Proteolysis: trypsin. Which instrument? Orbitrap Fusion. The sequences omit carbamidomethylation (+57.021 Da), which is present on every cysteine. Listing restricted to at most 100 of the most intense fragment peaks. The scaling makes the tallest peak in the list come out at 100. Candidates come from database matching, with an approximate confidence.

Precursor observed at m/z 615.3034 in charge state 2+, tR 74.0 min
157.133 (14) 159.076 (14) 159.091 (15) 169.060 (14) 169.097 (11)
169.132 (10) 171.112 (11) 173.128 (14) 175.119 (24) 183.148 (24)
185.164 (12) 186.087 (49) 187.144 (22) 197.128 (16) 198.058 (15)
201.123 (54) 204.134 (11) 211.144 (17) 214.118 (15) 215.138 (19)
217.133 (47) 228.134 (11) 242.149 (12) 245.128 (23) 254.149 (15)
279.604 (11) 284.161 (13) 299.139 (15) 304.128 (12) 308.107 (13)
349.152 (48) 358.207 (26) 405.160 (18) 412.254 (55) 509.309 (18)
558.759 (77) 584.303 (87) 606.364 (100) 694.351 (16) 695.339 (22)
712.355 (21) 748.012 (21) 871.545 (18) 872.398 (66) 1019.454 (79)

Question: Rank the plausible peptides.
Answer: LPFCQPEGGPK (prob. 0.99)

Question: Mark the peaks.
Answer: y6 584.303; y7 +Q 712.355; y9 +FC 1019.454; y10^2 +P 558.759; b2 +LP 211.144; b3 +F 358.207; b7 872.398; y3-NH3 284.161; y7-H2O 694.351; y7-NH3 695.339; a2 183.148; PFC internal 405.160